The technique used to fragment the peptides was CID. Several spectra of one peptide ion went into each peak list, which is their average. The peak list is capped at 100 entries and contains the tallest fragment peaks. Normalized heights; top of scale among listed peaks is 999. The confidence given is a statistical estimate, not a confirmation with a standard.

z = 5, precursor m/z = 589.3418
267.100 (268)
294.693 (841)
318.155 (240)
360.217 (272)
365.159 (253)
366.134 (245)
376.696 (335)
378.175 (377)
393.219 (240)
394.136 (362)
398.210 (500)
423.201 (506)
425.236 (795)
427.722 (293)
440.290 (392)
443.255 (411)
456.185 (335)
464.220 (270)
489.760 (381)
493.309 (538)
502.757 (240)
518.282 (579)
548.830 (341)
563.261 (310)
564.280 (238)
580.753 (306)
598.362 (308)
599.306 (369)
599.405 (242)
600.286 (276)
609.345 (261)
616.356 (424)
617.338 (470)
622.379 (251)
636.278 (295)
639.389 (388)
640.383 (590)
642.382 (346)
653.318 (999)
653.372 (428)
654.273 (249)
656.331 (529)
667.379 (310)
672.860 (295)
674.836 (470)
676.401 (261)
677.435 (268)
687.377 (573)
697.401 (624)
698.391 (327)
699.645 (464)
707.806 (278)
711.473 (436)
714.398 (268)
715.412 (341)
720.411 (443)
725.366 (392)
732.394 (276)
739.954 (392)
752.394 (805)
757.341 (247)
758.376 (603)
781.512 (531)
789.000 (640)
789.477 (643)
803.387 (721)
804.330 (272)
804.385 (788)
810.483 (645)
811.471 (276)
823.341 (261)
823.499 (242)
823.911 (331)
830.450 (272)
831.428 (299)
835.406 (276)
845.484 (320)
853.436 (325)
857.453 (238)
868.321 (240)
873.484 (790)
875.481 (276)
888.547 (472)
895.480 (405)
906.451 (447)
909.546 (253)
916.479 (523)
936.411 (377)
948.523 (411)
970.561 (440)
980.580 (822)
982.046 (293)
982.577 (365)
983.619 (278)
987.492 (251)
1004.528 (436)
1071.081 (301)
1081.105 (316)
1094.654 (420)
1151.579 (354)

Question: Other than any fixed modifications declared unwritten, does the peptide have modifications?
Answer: Negative.

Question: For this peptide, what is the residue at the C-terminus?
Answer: Lysine (K)

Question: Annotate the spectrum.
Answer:
* 423.201 = internal GFAF
* 493.309 = y(4)
* 502.757 = b(9)(2+)
* 598.362 = b(5)-18
* 599.306 = b(5)-17
* 616.356 = b(5)
* 617.338 = b(17)(3+)
* 640.383 = y(5)
* 674.836 = b(12)-18(2+)
* 697.401 = y(6)
* 698.391 = b(6)-17
* 715.412 = b(6)
* 789.000 = y(15)(2+)
* 810.483 = y(7)
* 845.484 = a(8)
* 873.484 = b(8)
* 909.546 = y(8)
* 916.479 = b(17)-18(2+)
* 980.580 = y(9)
* 982.046 = b(18)(2+)
* 987.492 = b(9)-17
* 1004.528 = b(9)
* 1151.579 = b(10)

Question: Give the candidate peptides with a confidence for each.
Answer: FVNRVVASMFNTVAGKKIAVLGFAFKK [0.99]

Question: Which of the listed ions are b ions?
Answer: b5, b6, b8, b9, b10, b17 and b18.